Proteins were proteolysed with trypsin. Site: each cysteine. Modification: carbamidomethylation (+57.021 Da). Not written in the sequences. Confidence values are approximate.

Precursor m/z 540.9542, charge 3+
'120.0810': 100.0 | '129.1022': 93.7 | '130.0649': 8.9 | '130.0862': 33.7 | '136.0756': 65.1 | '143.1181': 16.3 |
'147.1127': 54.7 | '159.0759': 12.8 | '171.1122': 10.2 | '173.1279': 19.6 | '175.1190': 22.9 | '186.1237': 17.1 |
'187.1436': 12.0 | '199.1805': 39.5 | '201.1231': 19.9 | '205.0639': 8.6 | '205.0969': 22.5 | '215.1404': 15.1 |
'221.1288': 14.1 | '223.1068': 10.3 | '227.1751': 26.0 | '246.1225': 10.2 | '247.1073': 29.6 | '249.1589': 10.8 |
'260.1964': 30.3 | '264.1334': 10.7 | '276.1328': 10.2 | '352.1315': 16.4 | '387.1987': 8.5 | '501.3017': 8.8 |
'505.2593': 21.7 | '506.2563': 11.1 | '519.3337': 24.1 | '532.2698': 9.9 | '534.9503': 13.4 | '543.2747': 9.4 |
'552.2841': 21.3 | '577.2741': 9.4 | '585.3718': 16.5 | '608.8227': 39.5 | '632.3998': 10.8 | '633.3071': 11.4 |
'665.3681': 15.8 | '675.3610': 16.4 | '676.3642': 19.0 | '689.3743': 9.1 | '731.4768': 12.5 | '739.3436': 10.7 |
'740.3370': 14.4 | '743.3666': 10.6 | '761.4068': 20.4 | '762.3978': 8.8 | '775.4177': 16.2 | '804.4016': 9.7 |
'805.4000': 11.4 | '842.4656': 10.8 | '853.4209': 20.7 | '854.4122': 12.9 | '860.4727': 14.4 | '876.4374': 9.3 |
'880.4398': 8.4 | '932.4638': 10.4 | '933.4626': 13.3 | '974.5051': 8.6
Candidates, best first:
1. QYLLENVKEDEIK [0.99]
Molecular formula: C72H117N17O25; Precursor mass error: +0.1 ppm; Explained intensity: 38%
Explained peaks: 147.1127 is y1+ +K, 260.1964 is y2+ +I, 633.3071 is y5+ +EDE, 761.4068 is y6+ +K, 860.4727 is y7+ +V, 974.5051 is y8+ +N, 552.2841 is y9++ +E, 608.8227 is y10++ +L, 665.3681 is y11++ +L, 129.1022 is y1-H2O+, 130.0862 is y1-NH3+, 842.4656 is y7-H2O+, 543.2747 is y9-H2O++, 387.1987 is b3-H2O+, 743.3666 is b6-H2O+, 264.1334 is a2+, 534.9503 is precursor-H2O+++, 136.0756 is Imm-Y